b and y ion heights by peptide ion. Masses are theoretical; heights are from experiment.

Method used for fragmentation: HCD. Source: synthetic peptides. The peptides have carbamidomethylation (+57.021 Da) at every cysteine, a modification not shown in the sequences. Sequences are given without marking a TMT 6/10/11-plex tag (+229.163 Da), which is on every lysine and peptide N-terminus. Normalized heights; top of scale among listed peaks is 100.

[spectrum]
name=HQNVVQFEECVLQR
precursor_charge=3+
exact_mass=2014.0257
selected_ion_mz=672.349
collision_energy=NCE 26
|m/e|RelativeIntensity|label|
|:-:|:-:|:-:|
|175.119|13|y1|
|303.178|7|y2|
|305.169|58|b3++|
|354.703|100|b4++|
|367.229|4|b1|
|404.237|24|b5++|
|416.262|11|y3|
|468.267|47|b6++|
|495.288|4|b2|
|515.330|10|y4|
|540.761|3|y8++|
|541.801|10|b7++|
|604.790|4|y9++|
|606.322|11|b8++|
|609.331|13|b3|
|670.843|7|b9++|
|675.361|17|y5|
|708.399|28|b4|
|750.859|5|b10++|
|804.403|28|y6|
|807.467|35|b5|
|933.446|32|y7|
|935.526|12|b6|
|1080.514|48|y8|
|1208.573|36|y9|
|1307.641|12|y10|

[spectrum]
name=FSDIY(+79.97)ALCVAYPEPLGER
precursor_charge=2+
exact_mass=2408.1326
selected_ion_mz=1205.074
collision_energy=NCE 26
|m/e|RelativeIntensity|label|
|:-:|:-:|:-:|
|175.119|23|y1|
|361.183|14|y3|
|377.239|29|b1|
|464.271|14|b2|
|571.320|57|y5|
|579.298|64|b3|
|692.382|19|b4|
|797.415|100|y7|
|935.411|12|b5|
|960.479|51|y8|
|1006.448|12|b6|
|1031.516|40|y9|
|1119.532|24|b7|
|1130.584|11|y10|
|1279.563|18|b8|
|1290.615|18|y11|
|1378.632|26|b9|
|1449.669|41|b10|
|1474.736|11|y13|
|1612.732|48|b11|
|1830.850|22|y15|
|1838.827|17|b13|

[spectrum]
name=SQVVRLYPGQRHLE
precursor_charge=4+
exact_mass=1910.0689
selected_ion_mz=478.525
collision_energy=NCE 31
|m/e|RelativeIntensity|label|
|:-:|:-:|:-:|
|148.060|14|y1|
|261.145|12|y2|
|398.203|1|y3|
|400.253|4|b5++|
|418.722|4|y7++|
|445.261|5|b2|
|456.795|8|b6++|
|505.298|30|b11+++|
|538.327|24|b7++|
|544.329|3|b3|
|550.984|100|b12+++|
|554.305|3|y4|
|588.679|22|b13+++|
|615.364|5|b9++|
|679.393|2|b10++|
|682.363|2|y5|
|739.385|3|y6|
|757.444|9|b11++|
|836.437|1|y7|

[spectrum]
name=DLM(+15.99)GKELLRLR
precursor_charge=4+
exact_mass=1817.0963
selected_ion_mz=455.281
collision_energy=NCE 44
|m/e|RelativeIntensity|label|
|:-:|:-:|:-:|
|175.119|66|y1|
|222.656|2|y3++|
|279.198|6|y4++|
|288.203|27|y2|
|335.740|43|y5++|
|345.197|100|b1|
|386.262|5|y7+++|
|400.261|6|y6++|
|405.270|19|y8+++|
|444.304|4|y3|
|458.281|56|b2|
|510.302|5|b5++|
|557.388|4|y4|
|574.823|2|b6++|
|607.401|4|y8++|
|670.472|3|y5|

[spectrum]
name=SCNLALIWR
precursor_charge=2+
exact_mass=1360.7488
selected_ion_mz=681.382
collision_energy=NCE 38
|m/e|RelativeIntensity|label|
|:-:|:-:|:-:|
|175.119|100|y1|
|317.202|22|b1|
|361.198|23|y2|
|474.282|10|y3|
|477.233|10|b2|
|587.366|9|y4|
|591.276|39|b3|
|658.404|17|y5|
|704.360|38|b4|
|771.488|11|y6|
|775.397|98|b5|
|885.531|9|y7|
|888.481|89|b6|
|1001.565|35|b7|
|1045.561|13|y8|

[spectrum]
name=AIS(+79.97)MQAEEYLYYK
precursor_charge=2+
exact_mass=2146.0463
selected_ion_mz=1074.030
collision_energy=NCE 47
|m/e|RelativeIntensity|label|
|:-:|:-:|:-:|
|301.207|100|b1|
|376.276|41|y1|
|414.291|28|b2|
|539.339|24|y2|
|702.402|16|y3|
|815.486|7|y4|

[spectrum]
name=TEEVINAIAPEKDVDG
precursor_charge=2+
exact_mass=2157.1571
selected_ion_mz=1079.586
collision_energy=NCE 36
|m/e|RelativeIntensity|label|
|:-:|:-:|:-:|
|331.218|19|b1|
|460.260|33|b2|
|589.303|100|b3|
|688.371|79|b4|
|762.419|20|y5|
|801.456|42|b5|
|877.509|5|b12++|
|891.462|3|y6|
|914.481|6|y15++|
|915.498|43|b6|
|935.022|27|b13++|
|986.536|51|b7|
|988.515|75|y7|
|1042.070|17|b15++|
|1059.552|37|y8|
|1099.620|28|b8|
|1170.657|21|b9|
|1172.636|12|y9|
|1243.673|8|y10|
|1357.716|10|y11|
|1396.752|2|b11|
|1470.800|5|y12|
|1569.869|2|y13|